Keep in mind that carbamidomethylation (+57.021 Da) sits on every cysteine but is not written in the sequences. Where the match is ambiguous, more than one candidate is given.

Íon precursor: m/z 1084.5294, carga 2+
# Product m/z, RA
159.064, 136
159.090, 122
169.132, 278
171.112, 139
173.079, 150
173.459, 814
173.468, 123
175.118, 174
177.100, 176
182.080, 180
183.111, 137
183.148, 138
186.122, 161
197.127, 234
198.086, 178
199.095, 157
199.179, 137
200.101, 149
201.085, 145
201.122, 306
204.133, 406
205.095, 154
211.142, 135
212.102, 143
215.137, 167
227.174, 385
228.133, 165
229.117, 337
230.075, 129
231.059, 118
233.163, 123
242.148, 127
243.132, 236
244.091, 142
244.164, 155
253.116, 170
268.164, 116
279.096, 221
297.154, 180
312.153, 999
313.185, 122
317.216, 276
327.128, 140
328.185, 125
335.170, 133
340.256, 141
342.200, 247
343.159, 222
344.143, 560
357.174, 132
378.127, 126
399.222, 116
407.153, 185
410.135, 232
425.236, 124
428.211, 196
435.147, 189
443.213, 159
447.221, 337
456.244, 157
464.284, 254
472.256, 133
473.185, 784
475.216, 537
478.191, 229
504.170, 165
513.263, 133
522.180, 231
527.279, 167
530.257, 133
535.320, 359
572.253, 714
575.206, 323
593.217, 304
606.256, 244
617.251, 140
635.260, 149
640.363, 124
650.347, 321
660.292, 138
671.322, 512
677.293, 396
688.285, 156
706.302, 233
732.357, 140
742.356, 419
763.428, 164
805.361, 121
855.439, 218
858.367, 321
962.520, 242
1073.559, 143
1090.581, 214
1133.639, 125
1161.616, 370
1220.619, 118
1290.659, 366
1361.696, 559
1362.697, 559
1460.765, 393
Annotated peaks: 182.080 (y1), 231.059 (b2), 253.116 (y2), 344.143 (b3), 473.185 (b4), 572.253 (b5), 671.322 (b6), 742.356 (b7), 855.439 (b8), 858.367 (y7)
Candidates:
1) DDIEVVAINDLLPVDYMAY (0.99)
Modifications: none
Formula: C98H150N20O33S
Bonds covered: 10 of 18
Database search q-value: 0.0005
Precursor neutral mass: 2167.044 Da
Termini: one end was not made by the enzyme
Residues the ladder does not order: N9-L12, P13-M17

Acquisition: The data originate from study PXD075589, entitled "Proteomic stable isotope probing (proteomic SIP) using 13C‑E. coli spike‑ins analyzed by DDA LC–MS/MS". The sample: organism: mouse gut microbiome with Escherichia coli spike-in; material: feces peptides spiked with E. coli peptides; treatment: 13C-labeled E. coli peptide spike-in; dose: 50 atom% 13C. The digestion used trypsin. Fragmentation by HCD; spectra measured on Orbitrap Fusion.